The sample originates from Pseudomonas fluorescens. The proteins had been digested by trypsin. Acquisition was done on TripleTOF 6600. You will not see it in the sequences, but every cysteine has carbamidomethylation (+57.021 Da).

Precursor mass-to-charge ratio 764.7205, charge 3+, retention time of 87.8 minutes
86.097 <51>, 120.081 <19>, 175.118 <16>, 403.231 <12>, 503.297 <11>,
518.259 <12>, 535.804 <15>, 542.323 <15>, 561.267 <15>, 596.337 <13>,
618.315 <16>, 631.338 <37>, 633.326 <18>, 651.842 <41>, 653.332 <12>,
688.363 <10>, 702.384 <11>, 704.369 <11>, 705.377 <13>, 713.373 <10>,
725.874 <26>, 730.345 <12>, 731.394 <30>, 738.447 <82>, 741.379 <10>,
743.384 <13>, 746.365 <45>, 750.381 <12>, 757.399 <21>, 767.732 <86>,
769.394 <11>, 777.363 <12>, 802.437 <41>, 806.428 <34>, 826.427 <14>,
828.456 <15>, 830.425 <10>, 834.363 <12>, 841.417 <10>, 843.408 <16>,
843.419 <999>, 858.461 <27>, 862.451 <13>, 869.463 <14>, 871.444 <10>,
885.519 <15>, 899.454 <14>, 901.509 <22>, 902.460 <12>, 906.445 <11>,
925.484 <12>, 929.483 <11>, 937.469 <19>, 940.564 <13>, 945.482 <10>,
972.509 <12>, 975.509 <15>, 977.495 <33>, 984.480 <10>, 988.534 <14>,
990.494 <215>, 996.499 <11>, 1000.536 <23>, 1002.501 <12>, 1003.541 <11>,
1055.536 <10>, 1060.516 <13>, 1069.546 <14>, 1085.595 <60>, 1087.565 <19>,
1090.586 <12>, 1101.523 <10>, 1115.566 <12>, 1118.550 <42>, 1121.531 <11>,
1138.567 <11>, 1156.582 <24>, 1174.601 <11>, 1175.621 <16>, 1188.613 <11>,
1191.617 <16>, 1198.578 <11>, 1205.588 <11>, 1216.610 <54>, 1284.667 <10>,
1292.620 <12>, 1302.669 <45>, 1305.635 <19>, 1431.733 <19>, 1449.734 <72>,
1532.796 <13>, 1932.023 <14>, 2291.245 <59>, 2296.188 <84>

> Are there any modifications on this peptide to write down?
No modification to report.

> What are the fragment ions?
175.118	y1
403.231	y3
518.259	y4
631.338	y5
746.365	y6
843.419	y7
990.494	y8
1118.550	y9
1205.588	y10
1292.620	y11
542.323	b6
738.447	b8
885.519	b9
1000.536	b10
1087.565	b11
1174.601	b12
1302.669	b13
651.842	b13^2
1449.734	b14
945.482	b18^2
1101.523	y9-NH3
1156.582	b12-H2O
1284.667	b13-H2O
1431.733	b14-H2O
86.097	L/I immonium
120.081	F immonium

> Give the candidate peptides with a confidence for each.
AAGIKTPVFDSSQFPDLDLDR (confidence 99%)

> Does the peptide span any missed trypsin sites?
Missed cleavage count: 1; located after K5.